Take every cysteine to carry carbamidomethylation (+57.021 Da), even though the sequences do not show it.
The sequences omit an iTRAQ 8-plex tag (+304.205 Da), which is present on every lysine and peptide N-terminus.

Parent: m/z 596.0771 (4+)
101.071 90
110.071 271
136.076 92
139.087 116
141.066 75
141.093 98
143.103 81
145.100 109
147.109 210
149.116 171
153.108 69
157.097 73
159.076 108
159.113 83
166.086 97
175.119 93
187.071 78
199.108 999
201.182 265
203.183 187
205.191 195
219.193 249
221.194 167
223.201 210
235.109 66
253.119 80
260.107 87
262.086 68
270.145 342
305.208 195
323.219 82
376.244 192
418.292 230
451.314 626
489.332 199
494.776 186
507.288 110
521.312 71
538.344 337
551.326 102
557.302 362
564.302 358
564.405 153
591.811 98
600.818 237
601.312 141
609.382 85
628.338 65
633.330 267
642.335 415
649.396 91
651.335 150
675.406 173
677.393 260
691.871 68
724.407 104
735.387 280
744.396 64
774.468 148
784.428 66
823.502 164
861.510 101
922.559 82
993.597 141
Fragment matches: 110.071 is H immonium, 305.208 is whole tag, 418.292 is b1, 451.314 is y1, 489.332 is b2, 521.312 is y2-NH3, 538.344 is y2, 557.302 is b7++, 591.811 is precursor-NH3++++, 600.818 is b8++, 609.382 is y3, 642.335 is b9-H2O++, 651.335 is b9++, 675.406 is b3, 691.871 is b10-H2O++, 724.407 is y4, 735.387 is b11-H2O++, 744.396 is b11++, 774.468 is b4, 861.510 is b5
Leading candidate: LAWVSHDSTVSVADASK
Probability: 0.99
Modifications: only the fixed ones; Precursor mass error: -2.3 ppm; Intensity explained: 38%; Backbone bonds with an ion: 13 of 16; Neutral mass: 2380.279 Da

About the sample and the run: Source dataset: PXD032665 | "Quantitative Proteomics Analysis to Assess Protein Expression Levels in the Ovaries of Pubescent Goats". organism=Capra hircus. The sample: strain: Anhui white goat; material: ovary; itraq mix: prepubertal and pubertal ovaries. The protease here was trypsin. MS/MS acquired on Q Exactive HF.